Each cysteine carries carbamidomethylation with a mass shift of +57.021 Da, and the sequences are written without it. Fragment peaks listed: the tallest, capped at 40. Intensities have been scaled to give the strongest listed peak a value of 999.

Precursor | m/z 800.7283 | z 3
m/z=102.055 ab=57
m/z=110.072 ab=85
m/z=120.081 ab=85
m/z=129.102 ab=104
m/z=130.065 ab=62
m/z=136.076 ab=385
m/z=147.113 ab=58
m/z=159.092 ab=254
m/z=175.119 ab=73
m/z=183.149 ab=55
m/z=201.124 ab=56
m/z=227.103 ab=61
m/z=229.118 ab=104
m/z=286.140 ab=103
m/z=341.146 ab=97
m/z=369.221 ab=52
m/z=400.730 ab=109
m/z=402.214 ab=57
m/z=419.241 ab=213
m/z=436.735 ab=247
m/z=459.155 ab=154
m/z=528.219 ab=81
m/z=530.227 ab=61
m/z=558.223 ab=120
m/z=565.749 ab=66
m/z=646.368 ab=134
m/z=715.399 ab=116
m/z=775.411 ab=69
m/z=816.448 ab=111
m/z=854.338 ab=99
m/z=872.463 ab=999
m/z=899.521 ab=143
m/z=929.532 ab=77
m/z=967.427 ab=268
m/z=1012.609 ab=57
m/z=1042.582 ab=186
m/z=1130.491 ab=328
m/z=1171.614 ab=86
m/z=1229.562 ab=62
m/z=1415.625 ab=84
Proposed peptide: (+43.01)-FEAHPNDLYVEGLPENIPFR
Confidence: almost certain
Molecular formula: C110H158N28O33
Monoisotopic mass: 2399.1546 Da
Matched intensity: 69%
From protein: General transcription factor II-I (GTF2I, P78347)
Protein positions: 495-514
Protein's organism: Homo sapiens
Observed mass: 2399.163 Da
Identified fragments: immonium E at 102.06, immonium H at 110.07, immonium F at 120.08, immonium Y at 136.08, y1 at 175.12, internal DL-CO at 201.12, internal PE at 227.10, internal DL at 229.12, internal VEG at 286.14, internal PEN at 341.15, y3-NH3 at 402.21, y3 at 419.24, y7^2 at 436.74, b4 at 528.22, b9^2 at 565.75, y5 at 646.37, y6 at 775.41, b7 at 854.34, y7 at 872.46, b8 at 967.43, b9 at 1130.49, y10 at 1171.61, b10 at 1229.56, b12 at 1415.63

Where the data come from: organism=Homo sapiens. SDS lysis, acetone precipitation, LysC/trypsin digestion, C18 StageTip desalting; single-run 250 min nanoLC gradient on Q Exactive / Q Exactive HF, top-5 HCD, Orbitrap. Sample conditions: material: cell line; strain: KURAMOCHI. The peptides result from digestion with trypsin. These are HCD spectra.